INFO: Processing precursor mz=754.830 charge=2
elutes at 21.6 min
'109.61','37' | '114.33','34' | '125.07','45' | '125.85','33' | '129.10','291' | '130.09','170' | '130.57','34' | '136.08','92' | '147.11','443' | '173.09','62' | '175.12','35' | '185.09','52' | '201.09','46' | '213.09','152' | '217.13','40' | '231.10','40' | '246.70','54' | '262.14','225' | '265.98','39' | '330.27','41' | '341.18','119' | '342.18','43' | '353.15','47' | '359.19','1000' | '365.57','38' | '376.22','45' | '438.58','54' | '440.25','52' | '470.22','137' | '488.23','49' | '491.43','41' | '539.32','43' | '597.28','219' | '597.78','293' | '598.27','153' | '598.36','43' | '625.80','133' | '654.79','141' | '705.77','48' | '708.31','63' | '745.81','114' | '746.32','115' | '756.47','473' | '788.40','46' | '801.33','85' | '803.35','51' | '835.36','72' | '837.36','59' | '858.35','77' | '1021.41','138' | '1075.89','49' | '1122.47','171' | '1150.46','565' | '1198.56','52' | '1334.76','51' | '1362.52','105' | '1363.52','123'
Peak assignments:
129.10	y1-18
130.09	y1-17
136.08	imm(Y)
147.11	y1
173.09	a2
185.09	int. PD-28
201.09	b2
213.09	int. PD
262.14	y2
341.18	y3-18
359.19	y3
470.22	y4-18
488.23	y4
597.28	y10^2+
597.78	y10^2+ isotope
654.79	y11^2+
708.31	y6
745.81	p-18^2+
746.32	p-17^2+
801.33	b7
837.36	y7
858.35	b8
1021.41	b9
1150.46	b10
1362.52	b12
1363.52	b12 isotope
Best match: AEDAREEGYEPDK
Assignment confidence: secure
Elemental formula: C62H93N17O27; Monoisotopic mass: 1507.6427 Da; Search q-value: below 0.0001; Protein's organism: Mus musculus; Neutral mass: 1507.645 Da

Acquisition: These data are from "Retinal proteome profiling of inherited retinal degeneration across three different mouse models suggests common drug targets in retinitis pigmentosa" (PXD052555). organism=Mus musculus. Experimental condition: material: retina; genotype: wild type; health: healthy; time: postnatal day 38; setting: dark rearing to postnatal day 28, then cyclic light rearing for 9 days; sex: female. Proteins were cut into peptides with trypsin. Note that the data were acquired on Q Exactive with HCD fragmentation.